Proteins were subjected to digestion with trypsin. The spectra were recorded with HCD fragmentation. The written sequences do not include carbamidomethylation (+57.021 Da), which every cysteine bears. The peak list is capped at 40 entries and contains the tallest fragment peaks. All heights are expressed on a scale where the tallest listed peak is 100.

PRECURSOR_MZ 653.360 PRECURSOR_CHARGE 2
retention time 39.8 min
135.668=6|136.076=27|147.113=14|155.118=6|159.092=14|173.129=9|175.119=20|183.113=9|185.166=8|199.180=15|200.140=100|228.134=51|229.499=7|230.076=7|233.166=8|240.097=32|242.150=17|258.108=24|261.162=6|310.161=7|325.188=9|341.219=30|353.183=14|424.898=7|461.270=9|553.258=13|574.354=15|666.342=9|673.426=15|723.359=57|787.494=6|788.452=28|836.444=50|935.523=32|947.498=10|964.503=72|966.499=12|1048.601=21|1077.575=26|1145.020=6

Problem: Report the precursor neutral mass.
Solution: Result 1304.705 Da; calc: (m/z − 1.00728) × 2.

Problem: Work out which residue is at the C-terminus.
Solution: K = lysine.

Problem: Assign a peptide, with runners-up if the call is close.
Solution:
* EQLFDVLNSLK, 0.99

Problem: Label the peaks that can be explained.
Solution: y_1 at 147.113, b_2-H2O at 240.097, b_2 at 258.108, b_3-H2O at 353.183, y_4 at 461.270, y_5 at 574.354, y_6 at 673.426, y_7 at 788.452, y_8 at 935.523, y_9 at 1048.601
Likely co-fragmented peptide: NLIQLGLCAFR, charge 2, m/z 652.86; its peaks: y_1 at 175.119, b_2 at 228.134, b_3 at 341.219, y_4 at 553.258, y_5 at 666.342, y_6 at 723.359, y_7 at 836.444, y_8 at 964.503